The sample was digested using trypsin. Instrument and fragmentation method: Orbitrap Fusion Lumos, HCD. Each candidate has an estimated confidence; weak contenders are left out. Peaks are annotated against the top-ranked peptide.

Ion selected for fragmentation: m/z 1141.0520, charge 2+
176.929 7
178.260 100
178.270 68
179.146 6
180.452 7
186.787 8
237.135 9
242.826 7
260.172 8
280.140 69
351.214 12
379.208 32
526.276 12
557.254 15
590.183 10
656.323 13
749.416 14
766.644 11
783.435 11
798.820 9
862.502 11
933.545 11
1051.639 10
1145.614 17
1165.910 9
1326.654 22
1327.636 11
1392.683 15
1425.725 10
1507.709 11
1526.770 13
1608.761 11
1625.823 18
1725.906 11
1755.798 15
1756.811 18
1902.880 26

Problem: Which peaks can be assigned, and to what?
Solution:
280.140 → b(3)
351.214 → a(4)
379.208 → b(4)
526.276 → b(5)
749.416 → y(6)
862.502 → y(7)
933.545 → y(8)
1145.614 → y(10)
1392.683 → y(12)
1507.709 → y(13)
1608.761 → y(14)
1902.880 → y(16)

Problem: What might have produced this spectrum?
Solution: AAHVFFTDSC[Carbamidomethyl]PDALFNELVK, probability 99%

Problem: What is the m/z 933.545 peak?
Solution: The peak at m/z 933.545 comes from y(8), that is, the last 8 residues (ALFNELVK), charge 1+.

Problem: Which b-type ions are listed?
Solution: b3, b4 and b5.

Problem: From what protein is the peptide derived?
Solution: Syntaxin-binding protein 1 (STXBP1, A0A096P203, Papio anubis), residues 101 to 120.

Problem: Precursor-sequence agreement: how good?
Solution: m/z calculated: 1141.0515. Resulting error: +0.4 ppm.